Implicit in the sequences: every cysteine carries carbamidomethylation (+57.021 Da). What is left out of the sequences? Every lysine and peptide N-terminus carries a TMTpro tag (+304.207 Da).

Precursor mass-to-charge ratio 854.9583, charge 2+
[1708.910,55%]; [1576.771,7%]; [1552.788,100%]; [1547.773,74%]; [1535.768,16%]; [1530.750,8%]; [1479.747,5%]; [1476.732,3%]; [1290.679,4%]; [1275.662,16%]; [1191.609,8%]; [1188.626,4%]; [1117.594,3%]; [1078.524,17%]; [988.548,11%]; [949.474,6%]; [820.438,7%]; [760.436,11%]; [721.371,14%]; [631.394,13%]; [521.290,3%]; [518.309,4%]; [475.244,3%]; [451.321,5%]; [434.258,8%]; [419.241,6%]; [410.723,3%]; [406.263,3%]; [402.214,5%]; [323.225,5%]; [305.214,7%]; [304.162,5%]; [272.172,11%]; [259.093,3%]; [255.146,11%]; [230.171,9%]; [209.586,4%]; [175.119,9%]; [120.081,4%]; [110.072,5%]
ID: ESAEVEEIVFPR - 99%
Modified residues: only the fixed ones; Calculated monoisotopic mass: 1707.9004 Da; Error: +1.0 ppm; Bond coverage: 11 of 11; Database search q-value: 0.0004; Species: Homo sapiens
What each peak is: 120.081 imm. F | 175.119 y1 | 255.146 y2-NH3 | 272.172 y2 | 305.214 tag ion | 402.214 y3-NH3 | 406.263 a1 | 419.241 y3 | 434.258 b1 | 518.309 y4 | 521.290 b2 | 631.394 y5 | 721.371 b4 | 760.436 y6 | 820.438 b5 | 949.474 b6 | 988.548 y8 | 1078.524 b7 | 1117.594 y9 | 1188.626 y10 | 1191.609 b8 | 1275.662 y11 | 1290.679 b9 | 1708.910 p

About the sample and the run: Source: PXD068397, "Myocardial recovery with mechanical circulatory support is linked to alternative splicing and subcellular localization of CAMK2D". The biological source of the sample is Homo sapiens. Peptides were produced with trypsin as the protease. Instrument: Q Exactive HF-X. Peaks come from MaxQuant's processed lists, in which most multiply charged fragments are given as 1+.